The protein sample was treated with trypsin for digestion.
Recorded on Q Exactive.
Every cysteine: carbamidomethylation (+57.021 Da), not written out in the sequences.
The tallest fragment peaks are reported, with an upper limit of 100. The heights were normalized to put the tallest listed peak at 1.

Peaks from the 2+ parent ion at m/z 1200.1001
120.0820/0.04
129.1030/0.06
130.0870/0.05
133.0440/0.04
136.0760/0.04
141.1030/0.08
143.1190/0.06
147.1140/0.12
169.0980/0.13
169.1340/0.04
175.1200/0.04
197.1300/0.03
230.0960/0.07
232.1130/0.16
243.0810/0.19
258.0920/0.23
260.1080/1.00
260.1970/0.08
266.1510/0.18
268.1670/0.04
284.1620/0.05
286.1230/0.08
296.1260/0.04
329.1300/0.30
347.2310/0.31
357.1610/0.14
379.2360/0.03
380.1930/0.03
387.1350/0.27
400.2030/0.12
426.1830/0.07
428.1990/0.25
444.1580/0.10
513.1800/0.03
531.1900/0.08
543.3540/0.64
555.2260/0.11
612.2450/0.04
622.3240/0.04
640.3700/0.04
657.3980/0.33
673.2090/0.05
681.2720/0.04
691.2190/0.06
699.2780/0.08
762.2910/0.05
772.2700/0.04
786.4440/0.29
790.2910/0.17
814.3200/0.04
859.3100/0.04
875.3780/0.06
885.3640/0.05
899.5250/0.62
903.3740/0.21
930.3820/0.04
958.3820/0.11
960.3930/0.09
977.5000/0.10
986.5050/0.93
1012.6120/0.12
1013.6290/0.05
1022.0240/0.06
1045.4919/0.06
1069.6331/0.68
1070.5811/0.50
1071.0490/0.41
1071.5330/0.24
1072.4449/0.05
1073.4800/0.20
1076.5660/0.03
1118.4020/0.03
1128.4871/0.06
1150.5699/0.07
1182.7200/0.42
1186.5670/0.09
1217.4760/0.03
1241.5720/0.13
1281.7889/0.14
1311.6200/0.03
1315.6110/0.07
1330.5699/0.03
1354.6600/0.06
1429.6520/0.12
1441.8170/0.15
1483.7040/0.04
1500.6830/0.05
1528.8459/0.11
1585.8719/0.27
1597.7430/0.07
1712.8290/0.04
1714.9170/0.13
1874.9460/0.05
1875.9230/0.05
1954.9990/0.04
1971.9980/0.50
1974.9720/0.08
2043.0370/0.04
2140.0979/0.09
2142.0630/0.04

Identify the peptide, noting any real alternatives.
VCPAPCEGSCVLGIIENPVSIK
Assignment confidence: 0.99

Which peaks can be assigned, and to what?
mz,ion
129.1030,y1-H2O
130.0870,y1-NH3
133.0440,imm. C(cam)
141.1030,int PA-CO
147.1140,y1
169.0980,int PA
169.1340,int PV-CO
197.1300,int PV
230.0960,int CP-CO
232.1130,a2
258.0920,int CP
260.1080,b2
260.1970,y2
266.1510,int PAP
284.1620,int PVS
329.1300,int CPA
347.2310,y3
357.1610,b3
387.1350,int PCE
400.2030,a4
426.1830,int CPAP
428.1990,b4
444.1580,int PCEG
531.1900,int PCEGS
543.3540,y5
555.2260,int PAPCE
612.2450,int PAPCEG
640.3700,y6-NH3
657.3980,y6
691.2190,int PCEGSC
786.4440,y7
814.3200,b7
899.5250,y8
930.3820,a9
958.3820,b9
977.5000,y18-H2O^2+
986.5050,y18^2+
1012.6120,y9
1022.0240,y19^2+
1069.6331,y10
1150.5699,y21^2+
1182.7200,y11
1217.4760,b11
1281.7889,y12
1330.5699,b12
1441.8170,y13
1500.6830,b14
1528.8459,y14
1585.8719,y15
1714.9170,y16
1874.9460,y17
1971.9980,y18
2043.0370,y19
2140.0979,y20

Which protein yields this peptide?
Glutamate synthase 1 [NADH], chloroplastic (GLT1, Q9LV03), residues 1798 to 1819; number of other genes with the same peptide: 3.

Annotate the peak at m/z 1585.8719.
Peak at m/z 1585.8719, assigned y15: the last 15 residues (GSCVLGIIENPVSIK), charge 1+.

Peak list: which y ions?
y1, y2, y3, y5, y6, y7, y8, y9, y10, y11, y12, y13, y14, y15, y16, y17, y18, y19, y20 and y21.